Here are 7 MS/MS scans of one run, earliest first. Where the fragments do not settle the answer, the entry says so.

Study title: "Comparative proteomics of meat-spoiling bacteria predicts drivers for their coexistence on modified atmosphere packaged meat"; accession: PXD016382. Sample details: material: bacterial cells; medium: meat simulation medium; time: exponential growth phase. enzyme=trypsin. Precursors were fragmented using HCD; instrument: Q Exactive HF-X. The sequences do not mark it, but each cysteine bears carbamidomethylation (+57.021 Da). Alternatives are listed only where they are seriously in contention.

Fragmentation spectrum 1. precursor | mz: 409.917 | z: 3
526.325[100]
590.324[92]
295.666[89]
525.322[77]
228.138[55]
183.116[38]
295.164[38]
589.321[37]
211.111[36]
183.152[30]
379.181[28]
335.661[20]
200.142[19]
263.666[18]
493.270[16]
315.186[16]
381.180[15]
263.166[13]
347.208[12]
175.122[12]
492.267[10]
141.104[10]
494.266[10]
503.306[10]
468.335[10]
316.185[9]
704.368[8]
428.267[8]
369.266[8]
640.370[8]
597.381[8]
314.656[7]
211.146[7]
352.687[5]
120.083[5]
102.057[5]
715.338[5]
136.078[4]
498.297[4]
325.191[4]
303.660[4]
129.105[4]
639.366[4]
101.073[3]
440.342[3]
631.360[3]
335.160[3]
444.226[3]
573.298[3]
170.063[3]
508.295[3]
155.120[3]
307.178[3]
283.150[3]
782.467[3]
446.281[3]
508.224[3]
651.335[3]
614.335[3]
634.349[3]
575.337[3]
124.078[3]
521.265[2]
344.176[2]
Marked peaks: y1 = 175.12; y3 = 347.21; y4 = 446.28; y5 = 503.31; y6 = 631.36; y6++ = 316.19; b3 = 369.27; b4 = 468.34; b5 = 597.38; b7 = 782.47; y4-H2O = 428.27; y6-NH3 = 614.34; y6-H2O++ = 307.18; a4 = 440.34; Q immonium = 101.07; E immonium = 102.06
Suggested sequence: RIVVEQGVTAR [very likely, 90%]
Calculated mass: 1226.7095 Da; Bond coverage: 7 of 10; Species: Brochothrix thermosphacta
Likely interfering peptide: INPIGM(+15.99)R/2 at m/z 408.73, with b2 = 228.14; b3 = 325.19; y3 = 379.18; y4 = 492.27; y5 = 589.32

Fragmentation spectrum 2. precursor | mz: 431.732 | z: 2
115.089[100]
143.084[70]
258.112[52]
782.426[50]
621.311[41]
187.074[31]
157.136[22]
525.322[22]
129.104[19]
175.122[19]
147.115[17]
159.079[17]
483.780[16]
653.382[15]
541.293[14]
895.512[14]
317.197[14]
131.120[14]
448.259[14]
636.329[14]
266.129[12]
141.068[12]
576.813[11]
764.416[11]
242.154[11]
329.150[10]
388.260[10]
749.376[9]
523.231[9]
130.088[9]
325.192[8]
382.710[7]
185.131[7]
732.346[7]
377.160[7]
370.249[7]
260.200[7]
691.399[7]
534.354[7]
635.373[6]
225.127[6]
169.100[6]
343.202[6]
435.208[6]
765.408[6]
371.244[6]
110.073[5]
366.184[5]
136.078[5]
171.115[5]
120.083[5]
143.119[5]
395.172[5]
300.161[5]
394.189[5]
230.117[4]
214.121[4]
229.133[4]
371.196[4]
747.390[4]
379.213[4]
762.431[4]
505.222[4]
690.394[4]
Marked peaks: y1 = 175.12; y3 = 435.21; y5 = 621.31; b2 = 242.15; y6-NH3 = 732.35; y6-H2O++ = 366.18; b2-NH3 = 225.13
Suggested sequence: LQSVMER [likely, 65%]

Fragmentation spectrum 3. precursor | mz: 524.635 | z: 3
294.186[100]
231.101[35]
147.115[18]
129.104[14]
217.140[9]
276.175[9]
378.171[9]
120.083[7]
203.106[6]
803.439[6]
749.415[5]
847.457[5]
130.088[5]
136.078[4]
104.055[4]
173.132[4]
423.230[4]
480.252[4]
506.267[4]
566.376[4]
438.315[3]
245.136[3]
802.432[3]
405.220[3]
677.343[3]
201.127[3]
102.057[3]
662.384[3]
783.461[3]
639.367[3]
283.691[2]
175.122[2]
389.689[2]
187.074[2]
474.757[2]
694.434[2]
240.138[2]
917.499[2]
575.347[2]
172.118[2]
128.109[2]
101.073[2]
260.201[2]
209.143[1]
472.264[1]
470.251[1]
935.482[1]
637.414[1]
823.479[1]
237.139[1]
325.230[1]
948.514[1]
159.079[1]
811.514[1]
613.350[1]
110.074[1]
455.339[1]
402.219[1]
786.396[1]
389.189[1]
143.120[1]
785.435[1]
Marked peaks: y1 = 147.12; y2 = 260.20; y5 = 575.35; y6 = 662.38; y7 = 749.42; y9 = 935.48; b3 = 325.23; b4 = 438.32; b5 = 566.38; b5++ = 283.69; b6 = 637.41; b7 = 694.43; b8 = 823.48; y1-H2O = 129.10; y1-NH3 = 130.09; Q immonium = 101.07; E immonium = 102.06
Suggested sequence: KPVIQAGESSTDVIK [near certain, 99%]
Calculated mass: 1570.8566 Da; Bond coverage: 10 of 14; Species: Brochothrix thermosphacta

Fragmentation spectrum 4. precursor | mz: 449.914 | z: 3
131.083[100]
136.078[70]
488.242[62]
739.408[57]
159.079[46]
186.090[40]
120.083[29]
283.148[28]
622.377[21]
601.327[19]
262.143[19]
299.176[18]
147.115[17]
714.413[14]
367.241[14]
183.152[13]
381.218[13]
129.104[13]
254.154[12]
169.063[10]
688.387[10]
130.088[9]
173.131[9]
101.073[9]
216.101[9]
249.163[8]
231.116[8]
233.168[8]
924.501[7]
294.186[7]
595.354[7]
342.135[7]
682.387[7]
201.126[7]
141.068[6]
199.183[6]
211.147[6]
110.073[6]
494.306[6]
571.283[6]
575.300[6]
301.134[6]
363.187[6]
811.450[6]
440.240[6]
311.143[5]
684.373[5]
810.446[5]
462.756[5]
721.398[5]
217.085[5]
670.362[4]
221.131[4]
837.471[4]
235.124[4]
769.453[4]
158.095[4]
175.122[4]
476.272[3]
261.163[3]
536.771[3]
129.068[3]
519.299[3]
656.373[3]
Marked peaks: y1 = 147.12; y5 = 622.38; y7 = 837.47; y8 = 924.50; y8++ = 462.76; y9++ = 519.30; b2 = 311.14; y1-H2O = 129.10; y1-NH3 = 130.09; a2 = 283.15; internal PHQI = 476.27; Q immonium = 101.07; H immonium = 110.07; F immonium = 120.08; Y immonium = 136.08
Suggested sequence: YFLSSQPHQIK [near certain, 99%]
Calculated mass: 1346.6983 Da; Bond coverage: 5 of 10
Likely interfering peptide: SAGSTLSFK/2 at m/z 449.25, with b2 = 159.08; b3 = 216.10; y2 = 294.19; y3 = 381.22; y4 = 494.31; y5 = 595.35; y6 = 682.39; y7 = 739.41; y8 = 810.45

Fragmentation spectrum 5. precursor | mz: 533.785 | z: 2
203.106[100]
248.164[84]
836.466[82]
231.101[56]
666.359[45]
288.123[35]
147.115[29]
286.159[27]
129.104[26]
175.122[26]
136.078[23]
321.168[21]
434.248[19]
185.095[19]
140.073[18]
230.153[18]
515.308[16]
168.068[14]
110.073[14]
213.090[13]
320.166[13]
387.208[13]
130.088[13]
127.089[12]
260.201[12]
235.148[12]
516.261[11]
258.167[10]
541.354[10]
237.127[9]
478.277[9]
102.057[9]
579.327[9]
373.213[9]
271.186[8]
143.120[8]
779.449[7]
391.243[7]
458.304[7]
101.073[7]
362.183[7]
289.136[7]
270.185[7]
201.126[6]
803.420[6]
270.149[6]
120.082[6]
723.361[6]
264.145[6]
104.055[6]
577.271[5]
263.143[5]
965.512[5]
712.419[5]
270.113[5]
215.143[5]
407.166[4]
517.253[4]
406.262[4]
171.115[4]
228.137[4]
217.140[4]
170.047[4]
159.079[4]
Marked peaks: y1 = 147.12; y2 = 260.20; y3 = 391.24; y4 = 478.28; y5 = 579.33; y6 = 666.36; y7 = 779.45; y8 = 836.47; y9 = 965.51; b2 = 231.10; b3 = 288.12; y1-H2O = 129.10; y1-NH3 = 130.09; b2-H2O = 213.09; b3-H2O = 270.11; a2 = 203.11; internal GI-CO = 143.12; internal GI = 171.12; internal IS = 201.13; internal STSM = 407.17; E immonium = 102.06; M immonium = 104.06
Suggested sequence: TEGISTSMIK [near certain, 99%]
Calculated mass: 1065.5376 Da; Bond coverage: 9 of 9; Species: Brochothrix thermosphacta

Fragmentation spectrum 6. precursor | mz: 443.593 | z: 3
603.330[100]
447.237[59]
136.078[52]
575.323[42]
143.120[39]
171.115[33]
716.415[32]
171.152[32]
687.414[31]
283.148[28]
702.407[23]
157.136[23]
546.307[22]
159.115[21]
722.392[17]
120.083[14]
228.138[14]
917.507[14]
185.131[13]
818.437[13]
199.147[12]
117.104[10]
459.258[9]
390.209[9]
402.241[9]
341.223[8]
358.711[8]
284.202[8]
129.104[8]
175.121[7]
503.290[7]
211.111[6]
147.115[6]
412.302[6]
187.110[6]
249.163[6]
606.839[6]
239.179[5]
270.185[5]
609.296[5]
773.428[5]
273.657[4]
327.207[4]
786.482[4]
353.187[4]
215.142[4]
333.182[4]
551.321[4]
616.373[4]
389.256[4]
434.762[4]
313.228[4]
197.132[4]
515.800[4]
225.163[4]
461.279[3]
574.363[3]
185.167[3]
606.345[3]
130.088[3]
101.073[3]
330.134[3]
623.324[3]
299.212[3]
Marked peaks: y1 = 147.12; y3 = 333.18; y4 = 461.28; y5 = 574.36; y7 = 818.44; y8 = 917.51; y8++ = 459.26; y9++ = 515.80; y10++ = 551.32; b2 = 228.14; y1-H2O = 129.10; y1-NH3 = 130.09; y11-H2O++ = 606.35; y11-NH3++ = 606.84; b2-NH3 = 211.11; Q immonium = 101.07
Suggested sequence: VQAIVDELKGEK [very likely, 90%]
Calculated mass: 1327.7347 Da; Bond coverage: 8 of 11; Species: Brochothrix thermosphacta

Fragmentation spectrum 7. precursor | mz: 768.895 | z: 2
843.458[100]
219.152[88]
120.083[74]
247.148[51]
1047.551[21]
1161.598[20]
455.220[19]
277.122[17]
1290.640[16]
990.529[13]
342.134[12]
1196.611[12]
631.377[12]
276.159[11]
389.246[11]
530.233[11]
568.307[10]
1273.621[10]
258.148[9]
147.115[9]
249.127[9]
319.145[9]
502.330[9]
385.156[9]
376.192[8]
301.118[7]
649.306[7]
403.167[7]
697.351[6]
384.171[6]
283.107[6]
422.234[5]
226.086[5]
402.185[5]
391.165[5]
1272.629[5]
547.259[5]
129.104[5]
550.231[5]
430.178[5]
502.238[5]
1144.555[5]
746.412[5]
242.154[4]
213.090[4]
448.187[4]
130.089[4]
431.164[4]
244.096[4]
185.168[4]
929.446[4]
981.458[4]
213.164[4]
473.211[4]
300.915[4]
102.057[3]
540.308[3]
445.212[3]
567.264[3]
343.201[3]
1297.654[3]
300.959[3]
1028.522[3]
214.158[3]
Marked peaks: y1 = 147.12; y2 = 276.16; y3 = 389.25; y4 = 502.33; y5 = 631.38; y7 = 843.46; y7++ = 422.23; y8 = 990.53; y9 = 1047.55; y10 = 1161.60; y11 = 1290.64; b2 = 247.15; b3 = 376.19; b5 = 547.26; y1-H2O = 129.10; y1-NH3 = 130.09; y2-H2O = 258.15; y11-H2O = 1272.63; y11-NH3 = 1273.62; b4-NH3 = 473.21; b5-NH3 = 530.23; a2 = 219.15; internal PD = 213.09; internal EN-H2O = 226.09; internal EN = 244.10; internal FE-CO = 249.13; internal FE = 277.12; internal ENG-H2O = 283.11; internal ENG = 301.12; internal NGF = 319.15; internal PDE = 342.13; internal FEN = 391.17; internal FENG = 448.19; internal PDEL = 455.22; internal PDELI = 568.31; internal PDELIE = 697.35; E immonium = 102.06; F immonium = 120.08
Suggested sequence: VFENGFPDELIEK [near certain, 99%]
Calculated mass: 1535.7508 Da; Bond coverage: 10 of 12; Species: Brochothrix thermosphacta